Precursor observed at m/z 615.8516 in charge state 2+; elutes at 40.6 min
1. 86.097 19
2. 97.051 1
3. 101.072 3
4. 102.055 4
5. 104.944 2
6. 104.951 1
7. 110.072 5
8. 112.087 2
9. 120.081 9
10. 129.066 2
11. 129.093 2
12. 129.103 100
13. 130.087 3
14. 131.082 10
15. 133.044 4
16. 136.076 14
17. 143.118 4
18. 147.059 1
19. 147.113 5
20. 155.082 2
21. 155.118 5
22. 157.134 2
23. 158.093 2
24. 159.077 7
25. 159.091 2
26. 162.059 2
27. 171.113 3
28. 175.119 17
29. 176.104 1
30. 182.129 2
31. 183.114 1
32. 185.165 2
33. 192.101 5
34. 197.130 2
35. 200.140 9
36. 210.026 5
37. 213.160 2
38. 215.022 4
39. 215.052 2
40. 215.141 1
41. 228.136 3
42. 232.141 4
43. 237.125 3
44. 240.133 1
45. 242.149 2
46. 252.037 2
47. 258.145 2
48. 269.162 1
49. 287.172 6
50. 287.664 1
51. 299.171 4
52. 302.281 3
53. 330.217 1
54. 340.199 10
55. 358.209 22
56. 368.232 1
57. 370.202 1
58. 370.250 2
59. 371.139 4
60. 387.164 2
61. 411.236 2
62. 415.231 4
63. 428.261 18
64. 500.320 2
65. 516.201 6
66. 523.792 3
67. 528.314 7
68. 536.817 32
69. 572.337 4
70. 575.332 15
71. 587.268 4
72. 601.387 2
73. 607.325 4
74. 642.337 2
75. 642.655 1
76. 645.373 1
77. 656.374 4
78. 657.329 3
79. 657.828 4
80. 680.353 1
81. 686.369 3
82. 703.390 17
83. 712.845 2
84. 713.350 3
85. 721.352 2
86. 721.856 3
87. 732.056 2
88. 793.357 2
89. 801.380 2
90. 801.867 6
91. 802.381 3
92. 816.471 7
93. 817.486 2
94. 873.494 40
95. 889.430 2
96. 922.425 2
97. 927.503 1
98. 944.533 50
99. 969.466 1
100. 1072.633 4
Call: SAKAGLQFPVGR [very strong]
Modifications: none | Molecular formula: C55H91N17O15 | Theoretical neutral mass: 1229.6881 Da | Mass error: +0.5 ppm | Cleavages seen: 10 of 11 | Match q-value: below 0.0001 | Precursor neutral mass: 1229.689 Da | Order taken from the database: P9-V10
Annotated peaks: 86.097 (Imm-L/I), 101.072 (Imm-Q), 112.087 (Imm-R-NH3), 120.081 (Imm-F), 129.066 (internal AG), 131.082 (a2), 143.118 (internal GL-CO), 158.093 (y1-NH3), 159.077 (b2), 171.113 (internal GL), 175.119 (y1), 197.130 (internal PV), 200.140 (internal AK), 232.141 (y2), 242.149 (internal LQ), 269.162 (b3-H2O), 287.172 (b3), 299.171 (internal GLQ), 330.217 (a4), 340.199 (b4-H2O), 358.209 (b4), 411.236 (y4-NH3), 415.231 (b5), 428.261 (y4), 500.320 (a6), 528.314 (b6), 536.817 (y10²⁺), 572.337 (y11²⁺), 575.332 (y5), 656.374 (b7), 686.369 (y6-NH3), 703.390 (y6), 816.471 (y7), 873.494 (y8), 927.503 (y9-NH3), 944.533 (y9), 1072.633 (y10)

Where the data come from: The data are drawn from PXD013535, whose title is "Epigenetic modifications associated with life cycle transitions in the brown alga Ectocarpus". Species of origin: Ectocarpus siliculosus. Conditions of this sample: strain: Ec32; material: histones from isolated nuclei; extract: acid-extracted histones, SDS-PAGE gel band, protease digest. The digesting enzyme was trypsin. The instrument was Q Exactive HF-X, and the fragmentation method was HCD.